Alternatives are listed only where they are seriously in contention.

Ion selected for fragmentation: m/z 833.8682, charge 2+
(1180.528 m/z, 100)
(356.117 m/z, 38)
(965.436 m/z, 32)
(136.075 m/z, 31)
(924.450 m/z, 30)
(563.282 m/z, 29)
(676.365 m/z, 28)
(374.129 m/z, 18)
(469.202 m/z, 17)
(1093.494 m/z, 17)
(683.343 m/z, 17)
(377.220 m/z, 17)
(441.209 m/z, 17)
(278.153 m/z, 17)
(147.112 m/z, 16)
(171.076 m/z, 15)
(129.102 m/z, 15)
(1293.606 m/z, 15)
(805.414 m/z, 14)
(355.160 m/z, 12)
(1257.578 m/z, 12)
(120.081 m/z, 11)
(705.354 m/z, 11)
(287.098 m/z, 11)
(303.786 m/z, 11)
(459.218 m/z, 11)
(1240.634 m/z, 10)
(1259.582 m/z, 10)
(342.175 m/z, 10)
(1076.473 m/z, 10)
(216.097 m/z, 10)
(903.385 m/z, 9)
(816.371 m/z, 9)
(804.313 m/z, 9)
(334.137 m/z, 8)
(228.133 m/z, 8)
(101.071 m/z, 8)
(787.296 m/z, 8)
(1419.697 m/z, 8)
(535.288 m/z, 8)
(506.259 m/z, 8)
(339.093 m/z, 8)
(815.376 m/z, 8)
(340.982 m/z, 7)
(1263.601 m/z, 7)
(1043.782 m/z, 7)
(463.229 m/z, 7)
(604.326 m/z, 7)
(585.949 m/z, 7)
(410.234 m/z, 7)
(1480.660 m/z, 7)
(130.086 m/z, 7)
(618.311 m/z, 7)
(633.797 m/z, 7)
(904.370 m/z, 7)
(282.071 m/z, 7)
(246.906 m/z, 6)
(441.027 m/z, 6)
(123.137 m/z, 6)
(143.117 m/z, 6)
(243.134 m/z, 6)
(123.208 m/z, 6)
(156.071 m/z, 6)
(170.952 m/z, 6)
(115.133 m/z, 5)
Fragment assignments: 147.112 = y(1) +K; 278.153 = y(2) +M; 377.220 = y(3) +V; 506.259 = y(4) +E; 563.282 = y(5) +G; 676.365 = y(6) +L; 805.414 = y(7) +E; 965.436 = y(8) +C[+57.0215]; 1093.494 = y(9) +Q; 1180.528 = y(10) +S; 1293.606 = y(11) +I; 287.098 = b(4); 374.129 = b(5) +S; 129.102 = y(1)-H2O; 130.086 = y(1)-NH3; 1076.473 = y(9)-NH3; 356.117 = b(5)-H2O; 469.202 = b(6)-H2O; 216.097 = internal SQ; 243.134 = internal EL; 101.071 = imm Q
Ranking:
- DGGGSISQC[+57.0215]ELGEVMK (prob. 0.99)
Intensity explained: 51%; Bonds covered: 12 of 15; Source protein: Calmodulin-like protein 12 (LOC116291558, A0A6P8HI29); Residues whose order the peaks leave open: D1-G4

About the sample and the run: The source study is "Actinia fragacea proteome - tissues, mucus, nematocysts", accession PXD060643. Taxonomy: Actinia fragacea. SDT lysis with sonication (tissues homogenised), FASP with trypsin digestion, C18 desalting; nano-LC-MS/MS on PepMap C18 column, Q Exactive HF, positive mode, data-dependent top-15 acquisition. Sample conditions: extract: SDT buffer protein extract, trypsin digest. Protease for the digest: trypsin. Which instrument and fragmentation? Q Exactive HF and HCD.